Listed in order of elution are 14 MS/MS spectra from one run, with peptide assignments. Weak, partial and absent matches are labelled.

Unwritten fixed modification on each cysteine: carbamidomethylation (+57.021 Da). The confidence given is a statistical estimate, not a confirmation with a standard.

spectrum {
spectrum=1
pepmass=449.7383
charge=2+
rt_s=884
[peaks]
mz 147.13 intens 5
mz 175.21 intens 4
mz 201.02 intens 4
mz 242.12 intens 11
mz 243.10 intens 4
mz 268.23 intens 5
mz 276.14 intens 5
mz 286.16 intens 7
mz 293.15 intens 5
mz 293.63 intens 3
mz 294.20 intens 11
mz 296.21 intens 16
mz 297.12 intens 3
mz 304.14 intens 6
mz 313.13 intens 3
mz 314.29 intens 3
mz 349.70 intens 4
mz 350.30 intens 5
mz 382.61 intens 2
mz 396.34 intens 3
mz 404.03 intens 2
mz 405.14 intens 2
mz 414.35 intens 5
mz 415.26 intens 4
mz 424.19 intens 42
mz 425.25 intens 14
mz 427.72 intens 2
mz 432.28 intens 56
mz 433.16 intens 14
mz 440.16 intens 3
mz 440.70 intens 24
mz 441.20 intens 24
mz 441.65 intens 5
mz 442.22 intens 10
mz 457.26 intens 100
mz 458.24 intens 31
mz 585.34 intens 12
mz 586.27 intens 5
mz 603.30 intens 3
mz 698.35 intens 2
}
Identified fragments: {"175.21": "y_1", "201.02": "b_2", "349.70": "y_7 2+", "424.19": "b_4-H2O", "440.16": "y_5-NH3", "440.70": "precursor-H2O 2+", "457.26": "y_5", "458.24": "y_5 13C", "698.35": "y_7"}
Candidate: AEQIPAGGR
Reliability: moderate
Measured neutral mass: 897.462 Da

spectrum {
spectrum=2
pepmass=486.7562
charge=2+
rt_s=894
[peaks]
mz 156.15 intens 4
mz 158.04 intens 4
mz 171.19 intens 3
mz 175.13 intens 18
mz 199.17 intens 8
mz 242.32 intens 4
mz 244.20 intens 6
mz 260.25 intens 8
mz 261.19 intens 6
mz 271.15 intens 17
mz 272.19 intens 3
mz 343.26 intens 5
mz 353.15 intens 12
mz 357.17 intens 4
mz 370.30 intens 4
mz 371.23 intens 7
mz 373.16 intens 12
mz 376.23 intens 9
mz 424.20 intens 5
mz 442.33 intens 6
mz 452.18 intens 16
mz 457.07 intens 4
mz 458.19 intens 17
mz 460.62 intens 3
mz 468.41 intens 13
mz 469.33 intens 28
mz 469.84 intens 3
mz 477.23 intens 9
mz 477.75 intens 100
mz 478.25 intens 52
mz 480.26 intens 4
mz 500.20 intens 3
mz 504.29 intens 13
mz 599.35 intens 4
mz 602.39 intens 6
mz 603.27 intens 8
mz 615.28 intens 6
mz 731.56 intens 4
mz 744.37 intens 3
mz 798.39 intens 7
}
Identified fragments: {"242.32": "b_2", "244.20": "y_2-NH3", "261.19": "y_2", "353.15": "b_3-NH3", "370.30": "b_3", "376.23": "y_3", "469.33": "b_4", "477.75": "precursor-H2O 2+", "504.29": "y_4", "603.27": "y_5"}
Candidate: QLQVQDNK
Reliability: very strong
Precursor error: -5.9 ppm
Explained intensity: 42%
Source protein: Uncharacterized protein (AB1Y20_022679, A0AB34JJN8)
Position in protein: 239-246
Measured neutral mass: 971.498 Da

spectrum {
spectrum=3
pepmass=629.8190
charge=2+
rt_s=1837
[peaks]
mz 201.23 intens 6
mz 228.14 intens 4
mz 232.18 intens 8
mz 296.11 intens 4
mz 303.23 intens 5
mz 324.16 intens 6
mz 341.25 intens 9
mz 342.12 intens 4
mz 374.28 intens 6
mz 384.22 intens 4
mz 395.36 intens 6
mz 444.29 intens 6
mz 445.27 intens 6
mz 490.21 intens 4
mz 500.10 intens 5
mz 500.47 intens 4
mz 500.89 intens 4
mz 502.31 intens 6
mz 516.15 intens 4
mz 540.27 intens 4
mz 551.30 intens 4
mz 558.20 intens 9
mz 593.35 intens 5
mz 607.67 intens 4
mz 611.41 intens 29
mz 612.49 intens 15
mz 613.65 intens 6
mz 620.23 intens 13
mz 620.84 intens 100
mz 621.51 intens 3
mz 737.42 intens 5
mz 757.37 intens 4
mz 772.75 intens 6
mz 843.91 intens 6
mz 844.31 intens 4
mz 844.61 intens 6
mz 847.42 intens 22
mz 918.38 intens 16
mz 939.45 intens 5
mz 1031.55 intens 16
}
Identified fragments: {"228.14": "b_2", "232.18": "y_2", "303.23": "y_3", "324.16": "b_3-NH3", "341.25": "b_3", "374.28": "y_4", "384.22": "a_4", "395.36": "b_4-NH3", "502.31": "y_5", "611.41": "b_6-NH3", "620.84": "precursor-H2O 2+", "757.37": "b_7", "847.42": "y_8", "918.38": "y_9", "939.45": "b_9-NH3", "1031.55": "y_10"}
Candidate: QVIASEEQAAGR
Reliability: very strong
Precursor error: -6.3 ppm
Explained intensity: 64%
Source protein: Uncharacterized protein (AB1Y20_009596, A0AB34K4Q4)
Measured neutral mass: 1257.623 Da

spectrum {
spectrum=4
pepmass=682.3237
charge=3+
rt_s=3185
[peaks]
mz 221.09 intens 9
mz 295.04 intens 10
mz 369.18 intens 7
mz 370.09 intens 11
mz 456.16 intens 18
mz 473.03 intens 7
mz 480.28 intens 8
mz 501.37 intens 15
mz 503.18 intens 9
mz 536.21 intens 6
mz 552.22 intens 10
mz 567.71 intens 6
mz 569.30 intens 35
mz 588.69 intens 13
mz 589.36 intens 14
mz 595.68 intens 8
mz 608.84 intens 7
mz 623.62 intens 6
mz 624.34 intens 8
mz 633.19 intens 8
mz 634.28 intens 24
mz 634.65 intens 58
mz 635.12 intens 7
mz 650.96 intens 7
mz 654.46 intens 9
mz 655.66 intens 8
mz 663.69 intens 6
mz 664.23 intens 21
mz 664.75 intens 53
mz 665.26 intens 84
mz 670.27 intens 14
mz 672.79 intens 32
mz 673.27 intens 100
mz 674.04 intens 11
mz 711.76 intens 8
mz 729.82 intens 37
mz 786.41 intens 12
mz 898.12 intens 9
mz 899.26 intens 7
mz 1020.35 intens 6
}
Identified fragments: {"456.16": "b_4-H2O", "480.28": "y_8 2+", "569.30": "b_5-H2O", "608.84": "y_10 2+", "672.79": "b_11 2+", "673.27": "y_11 2+", "729.82": "y_12 2+", "786.41": "y_13 2+"}
Candidate: ETDQLIEQETREPEAEK
Reliability: strong
Precursor error: -5.1 ppm
Explained intensity: 34%
Source protein: PH domain-containing protein (AB1Y20_002444, A0AB34J7Z4)
Position in protein: 543-559
Measured neutral mass: 2043.949 Da

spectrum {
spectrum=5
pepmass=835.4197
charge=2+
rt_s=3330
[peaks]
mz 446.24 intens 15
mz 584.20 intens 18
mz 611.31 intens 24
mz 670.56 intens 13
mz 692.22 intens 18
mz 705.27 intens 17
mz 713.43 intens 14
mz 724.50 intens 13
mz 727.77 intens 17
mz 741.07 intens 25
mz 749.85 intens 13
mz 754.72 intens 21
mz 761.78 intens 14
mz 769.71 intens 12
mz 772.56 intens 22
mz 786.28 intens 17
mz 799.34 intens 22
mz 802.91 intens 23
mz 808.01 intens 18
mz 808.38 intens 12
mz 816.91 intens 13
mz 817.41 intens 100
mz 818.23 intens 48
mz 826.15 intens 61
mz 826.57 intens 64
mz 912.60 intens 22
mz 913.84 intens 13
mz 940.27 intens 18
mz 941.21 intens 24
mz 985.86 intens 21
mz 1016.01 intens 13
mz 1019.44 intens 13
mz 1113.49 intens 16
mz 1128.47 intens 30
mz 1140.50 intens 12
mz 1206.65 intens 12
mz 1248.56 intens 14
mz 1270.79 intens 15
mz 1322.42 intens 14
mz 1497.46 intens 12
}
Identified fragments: {"611.31": "y_5", "670.56": "b_7 or y_11-H2O 2+", "799.34": "b_8", "826.57": "precursor-H2O 2+", "912.60": "b_9", "1128.47": "y_9"}
Candidate: GAAITQQEIFNQHGR
Reliability: strong
Precursor error: -5.0 ppm
Explained intensity: 20%
Source protein: cysteine--tRNA ligase (AB1Y20_019491, A0AB34JUA8)
Position in protein: 234-248
Measured neutral mass: 1668.825 Da

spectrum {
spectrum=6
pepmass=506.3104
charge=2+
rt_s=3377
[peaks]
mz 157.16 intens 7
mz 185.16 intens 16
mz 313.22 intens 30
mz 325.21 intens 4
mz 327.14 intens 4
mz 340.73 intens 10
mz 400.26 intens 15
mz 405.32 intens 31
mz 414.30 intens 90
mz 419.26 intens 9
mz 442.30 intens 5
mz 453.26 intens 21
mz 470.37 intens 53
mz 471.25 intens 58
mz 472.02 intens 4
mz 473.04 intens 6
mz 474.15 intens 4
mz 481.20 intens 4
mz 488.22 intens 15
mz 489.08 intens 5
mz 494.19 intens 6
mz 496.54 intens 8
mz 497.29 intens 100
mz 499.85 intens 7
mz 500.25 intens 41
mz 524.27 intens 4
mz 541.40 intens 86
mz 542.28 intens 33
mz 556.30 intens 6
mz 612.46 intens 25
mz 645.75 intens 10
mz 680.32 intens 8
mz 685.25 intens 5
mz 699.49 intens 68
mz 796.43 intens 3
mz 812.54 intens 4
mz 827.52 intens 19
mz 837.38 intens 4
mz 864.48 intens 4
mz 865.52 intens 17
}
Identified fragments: {"157.16": "a_2", "185.16": "b_2", "313.22": "b_3", "400.26": "b_4", "414.30": "y_8 2+", "453.26": "b_5-H2O", "470.37": "y_4", "471.25": "b_5", "497.29": "precursor-H2O 2+", "524.27": "b_6-H2O", "541.40": "y_5", "612.46": "y_6", "699.49": "y_7", "827.52": "y_8", "865.52": "b_9"}
Candidate: ALQSAAPLLK
Reliability: very strong
Precursor error: -6.1 ppm
Explained intensity: 72%
Source protein: Uncharacterized protein (AB1Y20_009366, A0AB34K5G8)
Position in protein: 38-47
Measured neutral mass: 1010.606 Da

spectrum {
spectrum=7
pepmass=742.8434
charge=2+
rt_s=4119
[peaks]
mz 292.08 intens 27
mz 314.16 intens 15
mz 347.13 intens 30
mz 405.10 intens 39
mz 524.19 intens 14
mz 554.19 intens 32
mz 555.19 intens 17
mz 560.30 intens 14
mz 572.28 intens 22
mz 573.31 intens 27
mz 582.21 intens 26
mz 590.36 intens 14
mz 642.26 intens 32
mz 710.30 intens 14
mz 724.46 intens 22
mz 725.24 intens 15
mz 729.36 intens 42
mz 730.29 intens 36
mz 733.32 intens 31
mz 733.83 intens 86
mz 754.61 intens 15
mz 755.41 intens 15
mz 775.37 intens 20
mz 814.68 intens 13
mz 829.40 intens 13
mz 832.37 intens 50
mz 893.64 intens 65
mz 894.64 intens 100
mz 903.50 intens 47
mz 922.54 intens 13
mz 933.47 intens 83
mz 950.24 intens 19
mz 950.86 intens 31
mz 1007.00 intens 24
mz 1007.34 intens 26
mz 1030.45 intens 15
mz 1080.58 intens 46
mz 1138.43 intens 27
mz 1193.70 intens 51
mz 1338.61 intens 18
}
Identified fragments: {"292.08": "b_2", "347.13": "y_3", "405.10": "b_3", "524.19": "a_4", "560.30": "y_5", "710.30": "b_6", "733.83": "precursor-H2O 2+", "775.37": "y_7", "832.37": "y_8", "933.47": "y_9", "1080.58": "y_10", "1138.43": "b_10", "1193.70": "y_11", "1338.61": "b_12"}
Candidate: MCLFTGSQNVAEK
Reliability: very strong
Precursor error: -5.2 ppm
Explained intensity: 42%
Source protein: Aldehyde dehydrogenase domain-containing protein (AB1Y20_010125, A0AB34K401)
Position in protein: 261-273
Measured neutral mass: 1483.672 Da

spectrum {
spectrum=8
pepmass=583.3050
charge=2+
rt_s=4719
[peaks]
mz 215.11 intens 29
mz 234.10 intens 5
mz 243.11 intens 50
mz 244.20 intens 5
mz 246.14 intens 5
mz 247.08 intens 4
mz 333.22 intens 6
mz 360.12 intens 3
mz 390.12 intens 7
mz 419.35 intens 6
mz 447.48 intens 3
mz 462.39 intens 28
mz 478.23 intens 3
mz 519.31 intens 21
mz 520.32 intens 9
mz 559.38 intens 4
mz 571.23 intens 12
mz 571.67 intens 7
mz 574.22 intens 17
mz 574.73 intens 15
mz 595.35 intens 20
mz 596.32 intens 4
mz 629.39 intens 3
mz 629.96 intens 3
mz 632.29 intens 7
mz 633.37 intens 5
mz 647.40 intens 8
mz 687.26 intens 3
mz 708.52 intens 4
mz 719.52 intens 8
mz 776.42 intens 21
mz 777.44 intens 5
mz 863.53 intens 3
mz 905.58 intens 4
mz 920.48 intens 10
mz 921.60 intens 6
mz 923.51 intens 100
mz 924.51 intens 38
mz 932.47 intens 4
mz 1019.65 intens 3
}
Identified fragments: {"215.11": "a_2", "234.10": "y_2", "243.11": "b_2", "333.22": "y_3", "360.12": "y_7 2+", "390.12": "b_3", "419.35": "a_4", "462.39": "y_4 or y_9 2+", "519.31": "y_5", "520.32": "y_5 13C", "574.22": "precursor-H2O 2+", "629.39": "b_6-H2O", "632.29": "y_6", "647.40": "b_6", "719.52": "y_7", "776.42": "y_8", "777.44": "y_8 13C", "905.58": "y_9-H2O", "923.51": "y_9", "924.51": "y_9 13C", "932.47": "b_9", "1019.65": "b_10"}
Candidate: LEFGSLGEVSK
Reliability: very strong
Precursor error: -6.2 ppm
Explained intensity: 76%
Source protein: ER membrane protein complex subunit 1 (AB1Y20_022918, A0AB34JDH1)
Position in protein: 245-255
Measured neutral mass: 1164.595 Da

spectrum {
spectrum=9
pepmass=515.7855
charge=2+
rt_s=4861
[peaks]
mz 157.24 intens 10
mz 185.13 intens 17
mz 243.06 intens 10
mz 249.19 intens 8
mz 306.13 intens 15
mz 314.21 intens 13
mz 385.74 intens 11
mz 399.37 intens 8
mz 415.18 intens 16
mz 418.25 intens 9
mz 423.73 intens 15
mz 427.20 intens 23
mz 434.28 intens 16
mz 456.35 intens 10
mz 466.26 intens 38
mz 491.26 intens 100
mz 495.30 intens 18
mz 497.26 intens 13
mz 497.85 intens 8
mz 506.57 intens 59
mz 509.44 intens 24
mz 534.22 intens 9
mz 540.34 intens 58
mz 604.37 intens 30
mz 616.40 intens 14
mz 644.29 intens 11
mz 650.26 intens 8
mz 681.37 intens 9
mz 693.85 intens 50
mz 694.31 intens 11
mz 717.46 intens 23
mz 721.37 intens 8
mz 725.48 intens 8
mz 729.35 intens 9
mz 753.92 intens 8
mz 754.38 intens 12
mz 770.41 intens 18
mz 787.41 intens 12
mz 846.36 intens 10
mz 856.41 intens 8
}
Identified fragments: {"157.24": "a_2", "185.13": "b_2", "306.13": "y_2", "314.21": "b_3", "423.73": "y_7 2+", "427.20": "b_4", "434.28": "y_3", "491.26": "y_4", "506.57": "precursor-H2O 2+", "540.34": "b_5", "604.37": "y_5", "717.46": "y_6", "725.48": "b_7", "846.36": "y_7", "856.41": "b_8"}
Candidate: ALELLGQMR
Reliability: very strong
Precursor error: -7.4 ppm
Explained intensity: 53%
Source protein: PROP1-like PPR domain-containing protein (AB1Y20_022723, A0AB34JIE6)
Position in protein: 303-311
Measured neutral mass: 1029.556 Da

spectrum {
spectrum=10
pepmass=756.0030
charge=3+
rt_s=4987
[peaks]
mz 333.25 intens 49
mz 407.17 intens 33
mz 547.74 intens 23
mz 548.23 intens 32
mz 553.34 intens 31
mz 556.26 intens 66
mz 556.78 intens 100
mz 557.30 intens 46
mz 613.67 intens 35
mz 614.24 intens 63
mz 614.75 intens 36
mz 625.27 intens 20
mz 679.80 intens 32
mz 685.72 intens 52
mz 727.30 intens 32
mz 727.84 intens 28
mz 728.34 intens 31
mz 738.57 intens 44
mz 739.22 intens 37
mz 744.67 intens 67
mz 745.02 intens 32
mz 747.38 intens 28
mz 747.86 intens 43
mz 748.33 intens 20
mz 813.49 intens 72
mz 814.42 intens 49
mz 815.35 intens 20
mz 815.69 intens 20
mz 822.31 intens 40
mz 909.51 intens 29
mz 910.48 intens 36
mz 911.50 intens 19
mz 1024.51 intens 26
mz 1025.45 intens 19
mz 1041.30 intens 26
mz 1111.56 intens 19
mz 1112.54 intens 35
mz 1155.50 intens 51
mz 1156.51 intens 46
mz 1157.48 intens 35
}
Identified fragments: {"333.25": "y_3", "547.74": "y_10-NH3 2+ or y_10-H2O 2+", "553.34": "y_5", "556.26": "y_10 2+", "614.24": "y_11 2+", "625.27": "b_6", "727.30": "b_14 2+", "739.22": "b_7", "813.49": "y_7", "909.51": "b_9", "1111.56": "y_10", "1155.50": "b_11", "1156.51": "b_11 13C"}
Candidate: TTTSAYNGLMDPNSPYGYGTR
Reliability: strong
Precursor error: -6.0 ppm
Explained intensity: 35%
Source protein: Uncharacterized protein (AB1Y20_014688, A0AB34IBK7)
Position in protein: 84-104
Measured neutral mass: 2264.987 Da

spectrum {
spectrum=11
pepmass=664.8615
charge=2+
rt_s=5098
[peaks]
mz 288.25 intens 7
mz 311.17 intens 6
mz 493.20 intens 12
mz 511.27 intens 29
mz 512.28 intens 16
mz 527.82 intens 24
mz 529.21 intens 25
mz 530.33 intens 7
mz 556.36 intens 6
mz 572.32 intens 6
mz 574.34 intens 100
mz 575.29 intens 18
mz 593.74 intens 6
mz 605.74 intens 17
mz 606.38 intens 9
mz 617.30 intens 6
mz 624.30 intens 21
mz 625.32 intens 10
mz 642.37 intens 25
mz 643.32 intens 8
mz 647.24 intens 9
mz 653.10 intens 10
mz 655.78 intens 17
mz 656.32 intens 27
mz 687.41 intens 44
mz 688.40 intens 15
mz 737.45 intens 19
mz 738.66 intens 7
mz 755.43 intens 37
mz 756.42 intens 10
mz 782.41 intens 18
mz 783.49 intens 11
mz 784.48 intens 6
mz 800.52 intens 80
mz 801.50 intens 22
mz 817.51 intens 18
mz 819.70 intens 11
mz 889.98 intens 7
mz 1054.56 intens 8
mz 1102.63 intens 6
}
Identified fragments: {"311.17": "b_3-H2O", "511.27": "b_5-H2O", "529.21": "b_5", "530.33": "b_5 13C", "574.34": "y_5", "575.29": "y_5 13C", "624.30": "b_6-H2O", "642.37": "b_6", "643.32": "b_6 13C", "655.78": "precursor-H2O 2+", "687.41": "y_6", "688.40": "y_6 13C", "737.45": "b_7-H2O", "755.43": "b_7", "756.42": "b_7 13C", "800.52": "y_7", "801.50": "y_7 13C"}
Candidate: EAQSILLPLCGK
Reliability: strong
Precursor error: -6.4 ppm
Explained intensity: 65%
Source protein: Thiopurine S-methyltransferase (AB1Y20_019761, A0AB34JVJ3)
Position in protein: 93-104
Measured neutral mass: 1327.708 Da

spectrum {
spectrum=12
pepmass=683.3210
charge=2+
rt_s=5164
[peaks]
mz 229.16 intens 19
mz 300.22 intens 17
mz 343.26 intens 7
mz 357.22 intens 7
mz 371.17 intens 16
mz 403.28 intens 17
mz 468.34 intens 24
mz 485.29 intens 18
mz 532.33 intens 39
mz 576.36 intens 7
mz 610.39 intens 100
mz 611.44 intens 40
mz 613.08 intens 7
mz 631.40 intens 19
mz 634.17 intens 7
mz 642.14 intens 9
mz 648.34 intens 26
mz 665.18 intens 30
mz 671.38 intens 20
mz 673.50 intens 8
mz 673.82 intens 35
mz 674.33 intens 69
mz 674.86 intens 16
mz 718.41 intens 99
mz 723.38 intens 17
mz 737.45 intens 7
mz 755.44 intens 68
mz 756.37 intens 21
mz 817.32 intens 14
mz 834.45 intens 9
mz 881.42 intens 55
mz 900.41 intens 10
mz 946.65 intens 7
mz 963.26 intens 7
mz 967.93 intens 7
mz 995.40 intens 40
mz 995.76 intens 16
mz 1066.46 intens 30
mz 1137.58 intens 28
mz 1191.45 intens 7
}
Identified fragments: {"229.16": "b_2", "300.22": "b_3", "343.26": "a_4", "371.17": "b_4", "403.28": "y_3", "468.34": "b_5-NH3", "485.29": "b_5", "532.33": "y_4", "631.40": "b_6-NH3", "648.34": "b_6", "674.33": "precursor-H2O 2+", "718.41": "y_5", "817.32": "b_7-NH3", "834.45": "b_7", "881.42": "y_6", "995.40": "y_7", "1066.46": "y_8", "1137.58": "y_9", "1191.45": "b_10"}
Candidate: IDAANYWELDR
Reliability: very strong
Precursor error: -6.3 ppm
Explained intensity: 55%
Source protein: ABC transporter domain-containing protein (AB1Y20_018823, A0AB34JPB3)
Position in protein: 216-226
Measured neutral mass: 1364.627 Da

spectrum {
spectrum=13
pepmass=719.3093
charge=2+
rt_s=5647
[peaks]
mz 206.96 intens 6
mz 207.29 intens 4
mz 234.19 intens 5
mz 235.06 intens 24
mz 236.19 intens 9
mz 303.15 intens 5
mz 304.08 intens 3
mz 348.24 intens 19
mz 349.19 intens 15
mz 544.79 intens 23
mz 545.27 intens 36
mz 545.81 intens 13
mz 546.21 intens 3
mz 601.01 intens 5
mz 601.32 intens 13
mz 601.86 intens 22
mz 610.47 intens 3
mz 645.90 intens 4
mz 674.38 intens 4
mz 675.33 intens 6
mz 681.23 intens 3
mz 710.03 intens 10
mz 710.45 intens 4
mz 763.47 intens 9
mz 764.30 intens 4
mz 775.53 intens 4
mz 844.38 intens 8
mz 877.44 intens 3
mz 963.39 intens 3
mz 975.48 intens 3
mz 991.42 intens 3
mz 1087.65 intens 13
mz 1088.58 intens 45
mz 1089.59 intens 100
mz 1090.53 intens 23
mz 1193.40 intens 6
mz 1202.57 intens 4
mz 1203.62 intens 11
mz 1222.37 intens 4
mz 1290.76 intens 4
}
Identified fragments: {"544.79": "y_9-H2O 2+", "610.47": "y_5", "645.90": "y_11 2+", "681.23": "y_6", "710.03": "precursor-H2O 2+", "844.38": "y_7", "1089.59": "b_9", "1090.53": "b_9 13C", "1193.40": "y_10"}
Candidate: FPSMMYAFNSDK
Reliability: very strong
Precursor error: -4.5 ppm
Explained intensity: 37%
Source protein: Glutathione-disulfide reductase (AB1Y20_002319, A0AB34JAR2)
Position in protein: 403-414
Measured neutral mass: 1436.604 Da

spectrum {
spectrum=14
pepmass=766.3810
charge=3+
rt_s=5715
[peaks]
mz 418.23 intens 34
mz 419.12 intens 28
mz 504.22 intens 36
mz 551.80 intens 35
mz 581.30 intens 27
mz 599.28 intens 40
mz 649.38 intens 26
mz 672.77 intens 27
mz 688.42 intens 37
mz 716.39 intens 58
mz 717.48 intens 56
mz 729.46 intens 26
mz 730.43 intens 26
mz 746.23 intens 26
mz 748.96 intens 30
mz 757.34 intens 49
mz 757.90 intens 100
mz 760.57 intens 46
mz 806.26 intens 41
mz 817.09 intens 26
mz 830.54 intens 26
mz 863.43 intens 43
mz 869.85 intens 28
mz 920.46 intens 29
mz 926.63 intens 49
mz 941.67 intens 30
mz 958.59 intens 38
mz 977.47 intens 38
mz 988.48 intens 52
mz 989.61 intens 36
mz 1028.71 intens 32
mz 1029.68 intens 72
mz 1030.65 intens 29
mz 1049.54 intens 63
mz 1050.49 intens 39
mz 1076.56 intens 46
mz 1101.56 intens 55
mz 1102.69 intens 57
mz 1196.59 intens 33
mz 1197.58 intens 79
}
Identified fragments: {"504.22": "b_5", "599.28": "y_11 2+", "649.38": "y_6", "729.46": "y_21 3+", "757.34": "b_8-H2O", "760.57": "precursor-H2O 3+", "863.43": "y_8", "988.48": "b_10", "989.61": "b_10 13C", "1049.54": "y_10", "1050.49": "y_10 13C", "1101.56": "b_11", "1196.59": "y_11"}
Candidate: [Gln->pyro-Glu]-QTPHGGTLVNLFGEVDKSTADK
Reliability: strong
Precursor error: -5.4 ppm
Explained intensity: 33%
Source protein: sulfate adenylyltransferase (AB1Y20_018687, A0AB34JS56)
Position in protein: 37-58
Measured neutral mass: 2296.121 Da

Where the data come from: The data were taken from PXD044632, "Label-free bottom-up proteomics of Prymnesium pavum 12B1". Organism: Prymnesium parvum. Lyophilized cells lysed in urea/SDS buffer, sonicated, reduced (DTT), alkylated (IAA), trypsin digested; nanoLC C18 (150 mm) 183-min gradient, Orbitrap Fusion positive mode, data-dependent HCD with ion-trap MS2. Recorded for this sample: strain: 12B1; material: lyophilized cell pellet; extract: tryptic peptides (urea/SDS lysate). Proteolysis was carried out with trypsin. The peptide ions were fragmented by CID; the mass spectrometer was Orbitrap Fusion. The fragment scans are low resolution (about ±0.5 m/z).